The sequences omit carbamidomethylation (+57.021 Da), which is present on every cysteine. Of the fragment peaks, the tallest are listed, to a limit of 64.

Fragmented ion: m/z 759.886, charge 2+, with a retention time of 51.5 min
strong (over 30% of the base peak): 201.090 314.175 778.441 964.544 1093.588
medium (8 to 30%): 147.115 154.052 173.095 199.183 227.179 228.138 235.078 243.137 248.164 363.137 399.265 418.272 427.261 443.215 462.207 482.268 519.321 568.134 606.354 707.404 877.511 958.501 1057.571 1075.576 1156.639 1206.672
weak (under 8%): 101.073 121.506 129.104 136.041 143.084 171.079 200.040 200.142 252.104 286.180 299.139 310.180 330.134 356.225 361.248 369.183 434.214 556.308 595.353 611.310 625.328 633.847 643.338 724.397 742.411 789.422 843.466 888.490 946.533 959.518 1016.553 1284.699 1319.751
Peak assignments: y1 147.115, y2 310.180, y4 482.268, y5 595.353, y7 843.466, y8 958.501, y9 1057.571, y10 1156.639, y11 1284.699, b2 235.078, b3 363.137, b4 462.207, y1-H2O 129.104, y11-H2O²⁺ 633.847, b2-CH4SO 171.079, b3-CH4SO 299.139, a4 434.214, Imm-Q 101.073
First choice: SM[Oxidation]QVVDTFITAYK
Estimated confidence: probable, 90%
Modifications: oxidation on M2 | Share of listed intensity explained: 18% | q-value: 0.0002 | Protein: FMN dependent NADH:quinone oxidoreductase (azoR, A0AAW9JPA9) | Neutral mass: 1517.757 Da
Looks chimeric with: AELIESVATSTGLTK (2+), giving b2 201.090, y2 248.164, b3 314.175, y3 361.248, y4 418.272, b4 427.261, y5 519.321, b5 556.308, y6 606.354, b6 643.338, y7 707.404, b7 742.411, y8 778.441, y9 877.511, y10 964.544, y11 1093.588, y12 1206.672, y13 1319.751

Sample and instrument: Conditions of this sample: material: bacterial cells; medium: meat simulation medium; time: exponential growth phase. The proteins underwent trypsin digestion. Data were collected with HCD fragmentation on Q Exactive HF-X.